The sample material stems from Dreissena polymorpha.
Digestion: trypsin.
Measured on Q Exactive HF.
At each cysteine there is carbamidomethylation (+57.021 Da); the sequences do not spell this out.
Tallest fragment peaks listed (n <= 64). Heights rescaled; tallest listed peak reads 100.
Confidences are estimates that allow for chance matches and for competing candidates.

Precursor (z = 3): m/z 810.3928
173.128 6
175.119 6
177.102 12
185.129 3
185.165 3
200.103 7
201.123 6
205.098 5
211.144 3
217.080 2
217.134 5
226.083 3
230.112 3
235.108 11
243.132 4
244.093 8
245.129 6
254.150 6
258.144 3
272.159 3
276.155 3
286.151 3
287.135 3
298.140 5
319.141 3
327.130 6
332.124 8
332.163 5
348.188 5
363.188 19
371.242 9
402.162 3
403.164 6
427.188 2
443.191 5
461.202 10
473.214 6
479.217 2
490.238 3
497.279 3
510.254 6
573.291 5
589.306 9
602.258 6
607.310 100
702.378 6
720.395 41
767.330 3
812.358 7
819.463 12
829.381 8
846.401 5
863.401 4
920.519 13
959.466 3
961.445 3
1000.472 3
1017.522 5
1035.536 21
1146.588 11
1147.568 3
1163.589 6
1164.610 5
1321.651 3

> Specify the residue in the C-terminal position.
It is lysine (K).

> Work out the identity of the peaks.
276.155 [y2], 363.188 [y3], 510.254 [y4], 607.310 [y5], 720.395 [y6], 819.463 [y7], 920.519 [y8], 1035.536 [y9], 1163.589 [y10], 1321.651 [y12], 205.098 [b2], 319.141 [b3], 490.238 [b4], 846.401 [b7], 961.445 [b8], 258.144 [y2-H2O], 589.306 [y5-H2O], 702.378 [y6-H2O], 1017.522 [y9-H2O], 1146.588 [y10-NH3], 573.291 [y10-H2O 2+], 473.214 [b4-NH3], 602.258 [b5-NH3], 829.381 [b7-NH3], 177.102 [a2], 173.128 [int TV-CO], 200.103 [int AQ], 201.123 [int TV], 211.144 [int LP], 217.080 [int DT], 217.134 [int PF-CO], 226.083 [int EN-H2O], 235.108 [int FS], 244.093 [int EN], 245.129 [int PF], 286.151 [int NK(carb)], 287.135 [int SAQ], 332.163 [int PFS], 402.162 [int SAQD], 461.202 [int PFSE]

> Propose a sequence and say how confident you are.
* GFNK(carb)ENIDFSAQDTVLPFSEK, probable

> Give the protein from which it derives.
Uncharacterized protein (DPMN_108189, A0A9D4QKP6), residues 946 to 966.

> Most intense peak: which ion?
At m/z 607.310: y5, corresponding to the last 5 residues (PFSEK), charge 1+.

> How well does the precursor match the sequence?
Taking 810.3922 as the calculated m/z, the error equals +0.8 ppm.